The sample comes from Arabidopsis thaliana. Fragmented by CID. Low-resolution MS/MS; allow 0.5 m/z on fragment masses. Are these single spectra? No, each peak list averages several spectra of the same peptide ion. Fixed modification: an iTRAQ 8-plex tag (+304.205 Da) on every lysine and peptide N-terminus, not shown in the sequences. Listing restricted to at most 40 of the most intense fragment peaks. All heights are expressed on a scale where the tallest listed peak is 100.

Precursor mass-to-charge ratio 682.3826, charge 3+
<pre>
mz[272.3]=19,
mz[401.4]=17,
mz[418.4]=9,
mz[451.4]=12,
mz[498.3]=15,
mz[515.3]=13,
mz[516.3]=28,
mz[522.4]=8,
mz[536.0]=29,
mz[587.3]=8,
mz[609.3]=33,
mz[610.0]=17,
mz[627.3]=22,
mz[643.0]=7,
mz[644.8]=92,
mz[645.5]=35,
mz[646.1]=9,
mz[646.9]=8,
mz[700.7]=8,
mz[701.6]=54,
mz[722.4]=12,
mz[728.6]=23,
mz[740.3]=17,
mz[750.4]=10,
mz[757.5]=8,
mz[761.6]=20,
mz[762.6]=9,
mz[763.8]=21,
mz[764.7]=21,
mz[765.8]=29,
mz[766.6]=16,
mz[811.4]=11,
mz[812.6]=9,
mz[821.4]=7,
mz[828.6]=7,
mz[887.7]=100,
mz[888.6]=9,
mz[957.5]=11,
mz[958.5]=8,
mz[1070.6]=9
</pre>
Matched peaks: 272.3 y2 | 401.4 y3 | 515.3 y4 | 757.5 y6 | 828.6 y7 | 643.0 y11^2 | 761.6 b5 | 957.5 b7 | 1070.6 b8 | 609.3 b9^2 | 644.8 b10^2 | 701.6 b11^2 | 887.7 b14^2 | 498.3 y4-17 | 627.3 y5-17 | 740.3 y6-17 | 811.4 y7-17 | 536.0 b8^2 or y9-18^2 | 762.6 b5 13C
Putative peptide: GNITAPVIFALENEPR - 99%
Modified residues: only the fixed ones
Protein match: Solanesyl diphosphate synthase 2, chloroplastic (SPS2, Q76FS5)
Taxon: Arabidopsis thaliana